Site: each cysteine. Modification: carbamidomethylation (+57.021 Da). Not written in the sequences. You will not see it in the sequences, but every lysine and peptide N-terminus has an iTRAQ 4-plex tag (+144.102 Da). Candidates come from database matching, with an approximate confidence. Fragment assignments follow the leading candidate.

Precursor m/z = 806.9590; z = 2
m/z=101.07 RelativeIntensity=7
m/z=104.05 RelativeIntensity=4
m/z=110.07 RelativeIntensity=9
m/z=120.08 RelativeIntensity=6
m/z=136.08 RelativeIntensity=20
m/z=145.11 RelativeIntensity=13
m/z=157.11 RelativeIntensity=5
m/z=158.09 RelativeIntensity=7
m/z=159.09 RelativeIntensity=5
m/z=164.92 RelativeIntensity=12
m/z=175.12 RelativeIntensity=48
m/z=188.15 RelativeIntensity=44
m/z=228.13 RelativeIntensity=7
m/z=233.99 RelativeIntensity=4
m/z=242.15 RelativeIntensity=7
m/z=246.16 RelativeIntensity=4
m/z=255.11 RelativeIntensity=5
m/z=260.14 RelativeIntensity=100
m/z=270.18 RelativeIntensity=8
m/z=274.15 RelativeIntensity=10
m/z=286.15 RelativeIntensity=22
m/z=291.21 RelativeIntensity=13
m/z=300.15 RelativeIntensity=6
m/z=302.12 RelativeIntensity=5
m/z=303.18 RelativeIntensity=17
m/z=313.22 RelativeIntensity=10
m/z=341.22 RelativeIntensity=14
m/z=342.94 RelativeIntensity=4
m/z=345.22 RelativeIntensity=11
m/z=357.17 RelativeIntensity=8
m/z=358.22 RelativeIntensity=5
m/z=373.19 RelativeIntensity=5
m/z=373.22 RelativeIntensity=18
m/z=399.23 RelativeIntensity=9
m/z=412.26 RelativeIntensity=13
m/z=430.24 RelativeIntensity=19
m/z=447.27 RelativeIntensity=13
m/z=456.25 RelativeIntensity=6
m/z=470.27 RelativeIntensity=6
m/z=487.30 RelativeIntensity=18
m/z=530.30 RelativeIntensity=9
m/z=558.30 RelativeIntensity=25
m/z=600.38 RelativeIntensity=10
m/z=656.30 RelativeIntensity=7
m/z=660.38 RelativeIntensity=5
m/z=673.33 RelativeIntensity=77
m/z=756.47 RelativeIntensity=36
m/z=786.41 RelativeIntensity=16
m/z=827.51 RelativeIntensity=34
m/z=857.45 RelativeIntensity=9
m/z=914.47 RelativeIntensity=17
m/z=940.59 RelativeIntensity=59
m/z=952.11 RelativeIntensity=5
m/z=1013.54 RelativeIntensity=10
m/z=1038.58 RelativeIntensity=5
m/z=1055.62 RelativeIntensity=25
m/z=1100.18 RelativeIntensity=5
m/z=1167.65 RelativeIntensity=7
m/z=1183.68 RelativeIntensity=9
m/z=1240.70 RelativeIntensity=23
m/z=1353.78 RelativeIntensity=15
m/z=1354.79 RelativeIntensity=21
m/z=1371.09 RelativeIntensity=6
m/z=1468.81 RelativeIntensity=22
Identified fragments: 175.12 -> y1 | 303.18 -> y2 | 487.30 -> y4 | 600.38 -> y5 | 756.47 -> y7 | 827.51 -> y8 | 940.59 -> y9 | 1055.62 -> y10 | 1183.68 -> y11 | 1240.70 -> y12 | 1353.78 -> y13 | 260.14 -> b1 | 373.22 -> b2 | 430.24 -> b3 | 558.30 -> b4 | 673.33 -> b5 | 786.41 -> b6 | 857.45 -> b7 | 914.47 -> b8 | 1013.54 -> b9 | 157.11 -> y1-H2O | 158.09 -> y1-NH3 | 286.15 -> y2-NH3 | 399.23 -> y3-NH3 | 470.27 -> y4-NH3 | 656.30 -> b5-NH3 | 345.22 -> a2 | 530.30 -> a4 | 228.13 -> internal AGV | 242.15 -> internal IQ | 270.18 -> internal GVI | 300.15 -> internal DLA | 341.22 -> internal LAGV | 357.17 -> internal QDL | 101.07 -> immonium Q | 145.11 -> intact tag | 1354.79 -> y13 13C
Best candidate: DLGQDLAGVIAIQR (confident, 99%)
Modifications: only the fixed ones
Elemental formula: C67[13C]3H121N20[15N]O22
Source protein: Spectrin beta chain, erythrocytic (Sptb, P15508)
Residues: 974-987
Organism: Mus musculus
Neutral mass: 1611.903 Da

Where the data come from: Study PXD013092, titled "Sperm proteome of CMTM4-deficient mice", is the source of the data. Organism(s): Mus musculus. Recorded for this sample: material: sperm; itraq mix: Cmtm4 knockout and wild type. For digestion, trypsin was used. The experiment used Q Exactive as its mass spectrometer.